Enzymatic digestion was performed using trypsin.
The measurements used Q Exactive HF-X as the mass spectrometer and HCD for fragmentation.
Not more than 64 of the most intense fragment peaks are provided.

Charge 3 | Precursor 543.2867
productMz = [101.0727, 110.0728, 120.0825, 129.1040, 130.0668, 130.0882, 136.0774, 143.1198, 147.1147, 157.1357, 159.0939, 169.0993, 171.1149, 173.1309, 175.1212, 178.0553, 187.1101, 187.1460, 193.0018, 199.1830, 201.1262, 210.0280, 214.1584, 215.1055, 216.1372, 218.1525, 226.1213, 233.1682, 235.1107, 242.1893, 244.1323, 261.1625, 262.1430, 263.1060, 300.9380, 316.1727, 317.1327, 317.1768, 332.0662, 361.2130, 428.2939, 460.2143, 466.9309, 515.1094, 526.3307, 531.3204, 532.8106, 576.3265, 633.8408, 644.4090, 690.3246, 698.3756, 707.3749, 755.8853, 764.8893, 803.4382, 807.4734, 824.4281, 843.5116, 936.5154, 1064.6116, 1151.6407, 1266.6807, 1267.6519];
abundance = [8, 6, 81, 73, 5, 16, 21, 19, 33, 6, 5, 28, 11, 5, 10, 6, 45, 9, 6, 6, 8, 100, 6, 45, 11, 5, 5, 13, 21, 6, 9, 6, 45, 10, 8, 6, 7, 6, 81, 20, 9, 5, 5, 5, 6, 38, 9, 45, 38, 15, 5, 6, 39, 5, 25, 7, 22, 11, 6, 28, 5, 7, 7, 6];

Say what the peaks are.
y1 +K 147.1147
y2 +D 262.1430
y3 +V 361.2130
y5 +GL 531.3204
y6 +L 644.4090
y7 +Y 807.4734
y8 +E 936.5154
y9 +K 1064.6116
y9 2+ 532.8106
y10 +S 1151.6407
y10 2+ 576.3265
y11 +N(deam) 1266.6807
y11 2+ 633.8408
y12 2+ +F 707.3749
y13 2+ +D 764.8893
b2 +VD 215.1055
y1-H2O 129.1040
y1-NH3 130.0882
y2-H2O 244.1323
y12-H2O 2+ 698.3756
y13-H2O 2+ 755.8853
a2 187.1101
internal LG-CO 143.1198
internal LG 171.1149
internal SK 216.1372
internal DF-CO 235.1107
internal DF 263.1060
imm(F) 120.0825
imm(Y) 136.0774

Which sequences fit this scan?
VDFN(deam)SKEYLGLVDK (confidence 99%)

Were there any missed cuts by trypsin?
The number of missed sites is 1: after K6.

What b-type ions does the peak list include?
b2.

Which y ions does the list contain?
y1, y2, y3, y5, y6, y7, y8, y9, y10, y11, y12 and y13.

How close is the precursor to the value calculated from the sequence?
Taking 543.2786 as the calculated m/z, the error equals +14.8 ppm.